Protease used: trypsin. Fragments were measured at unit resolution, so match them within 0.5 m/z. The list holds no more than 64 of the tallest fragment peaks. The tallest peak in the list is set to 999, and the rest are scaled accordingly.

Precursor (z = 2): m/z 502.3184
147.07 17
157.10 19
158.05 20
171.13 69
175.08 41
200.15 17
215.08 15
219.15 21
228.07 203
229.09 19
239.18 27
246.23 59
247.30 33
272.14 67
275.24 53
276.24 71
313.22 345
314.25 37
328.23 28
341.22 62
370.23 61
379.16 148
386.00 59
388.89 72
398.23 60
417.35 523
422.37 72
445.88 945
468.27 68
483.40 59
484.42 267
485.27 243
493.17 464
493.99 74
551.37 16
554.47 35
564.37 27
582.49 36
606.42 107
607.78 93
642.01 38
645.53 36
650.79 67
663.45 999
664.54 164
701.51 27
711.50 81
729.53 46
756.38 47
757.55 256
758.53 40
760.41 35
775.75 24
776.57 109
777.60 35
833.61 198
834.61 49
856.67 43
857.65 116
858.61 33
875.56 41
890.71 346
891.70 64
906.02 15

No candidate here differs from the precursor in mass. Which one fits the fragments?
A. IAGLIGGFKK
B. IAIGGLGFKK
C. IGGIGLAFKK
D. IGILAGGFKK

Option C.

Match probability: 99%
Peak annotations:
y1: 147.07
b2: 171.13
a3: 200.15
b3: 228.07
y2: 275.24
a4: 313.22
b4: 341.22
y7²⁺: 388.89
b5: 398.23
y8²⁺: 417.35
y3: 422.37
y9²⁺: 445.88
a6: 483.40
precursor-H2O²⁺: 493.17
b7-H2O: 564.37
b7: 582.49
y5: 606.42
y6: 663.45
y6 isotope: 664.54
a8: 701.51
b8-H2O: 711.50
b8: 729.53
y7: 776.57
y7 isotope: 777.60
y8: 833.61
y8 isotope: 834.61
b9: 857.65
b9 isotope: 858.61
y9: 890.71
y9 isotope: 891.70